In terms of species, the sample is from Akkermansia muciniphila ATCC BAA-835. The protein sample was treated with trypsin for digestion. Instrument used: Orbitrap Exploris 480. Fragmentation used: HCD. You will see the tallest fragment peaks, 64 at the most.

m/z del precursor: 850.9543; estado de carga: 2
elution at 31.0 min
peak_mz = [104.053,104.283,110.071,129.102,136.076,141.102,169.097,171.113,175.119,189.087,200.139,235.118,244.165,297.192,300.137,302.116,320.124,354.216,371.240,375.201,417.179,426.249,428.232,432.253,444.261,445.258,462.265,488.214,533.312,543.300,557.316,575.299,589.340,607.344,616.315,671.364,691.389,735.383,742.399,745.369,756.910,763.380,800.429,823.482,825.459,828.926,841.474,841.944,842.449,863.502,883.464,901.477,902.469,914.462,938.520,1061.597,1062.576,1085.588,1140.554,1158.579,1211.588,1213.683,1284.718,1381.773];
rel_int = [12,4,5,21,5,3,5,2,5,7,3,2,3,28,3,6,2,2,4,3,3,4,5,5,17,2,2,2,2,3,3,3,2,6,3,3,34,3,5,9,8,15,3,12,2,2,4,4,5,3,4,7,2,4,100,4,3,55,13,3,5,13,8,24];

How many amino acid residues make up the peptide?
Number of residues: 15.

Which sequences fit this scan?
TSMPAKFPVANWPVR
Confidence in the match: 0.99
Other contenders: none found

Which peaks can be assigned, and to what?
104.05 [M immonium] | 141.10 [internal PA-CO] | 169.10 [internal PA] | 171.11 [internal VA] | 175.12 [y1] | 189.09 [b2] | 200.14 [internal AK] | 297.19 [internal PAK] | 300.14 [internal MPA] | 302.12 [b3-H2O] | 320.12 [b3] | 354.22 [y3-NH3] | 371.24 [y3] | 417.18 [b4] | 428.23 [internal MPAK] | 444.26 [internal PAKF] | 488.21 [b5] | 543.30 [y9++] | 557.32 [y4] | 607.34 [y10++] | 616.32 [b6] | 671.36 [y5] | 691.39 [y12++] | 735.38 [a7] | 742.40 [y6] | 745.37 [b7-H2O] | 756.91 [y13++] | 763.38 [b7] | 800.43 [y14++] | 841.47 [y7] | 841.94 [p-H2O++] | 842.45 [p-H2O++ isotope] | 938.52 [y8] | 1085.59 [y9] | 1213.68 [y10] | 1284.72 [y11] | 1381.77 [y12]

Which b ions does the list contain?
b2, b3, b4, b5, b6 and b7.